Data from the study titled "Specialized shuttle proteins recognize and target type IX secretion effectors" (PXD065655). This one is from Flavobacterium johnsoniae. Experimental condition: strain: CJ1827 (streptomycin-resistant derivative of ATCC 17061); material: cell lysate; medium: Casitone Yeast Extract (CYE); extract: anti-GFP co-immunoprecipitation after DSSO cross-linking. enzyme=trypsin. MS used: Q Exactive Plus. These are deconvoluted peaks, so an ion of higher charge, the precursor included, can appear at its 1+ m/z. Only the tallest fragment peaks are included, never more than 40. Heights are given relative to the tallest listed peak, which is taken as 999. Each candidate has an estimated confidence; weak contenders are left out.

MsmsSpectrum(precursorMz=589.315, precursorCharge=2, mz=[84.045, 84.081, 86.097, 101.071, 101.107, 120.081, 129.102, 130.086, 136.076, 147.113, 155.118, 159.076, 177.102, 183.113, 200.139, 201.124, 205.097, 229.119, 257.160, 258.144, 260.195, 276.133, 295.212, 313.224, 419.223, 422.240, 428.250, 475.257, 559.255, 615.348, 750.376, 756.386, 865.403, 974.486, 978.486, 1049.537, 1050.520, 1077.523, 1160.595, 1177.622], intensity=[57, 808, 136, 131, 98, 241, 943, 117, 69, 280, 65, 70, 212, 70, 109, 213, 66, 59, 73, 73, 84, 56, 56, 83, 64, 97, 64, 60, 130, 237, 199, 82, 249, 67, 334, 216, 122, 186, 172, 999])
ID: KAIDAEQFQK
Estimated confidence: near certain
PTMs: none
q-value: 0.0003
Observed mass: 1176.615 Da
Stretches of unproven order: A5-Q7, F8-Q9
Peak assignments:
ion	m/z
E-H2O immonium	84.05
K-NH3 immonium	84.08
L/I immonium	86.10
Q immonium	101.07
a1	101.11
F immonium	120.08
y1-H2O	129.10
y1-NH3	130.09
y1	147.11
b2-NH3	183.11
b2	200.14
y2-H2O	257.16
y2-NH3	258.14
b3-H2O	295.21
b3	313.22
y3	422.24
b4	428.25
y6	750.38
b7	756.39
y7	865.40
y8	978.49
y9	1049.54
precursor	1177.62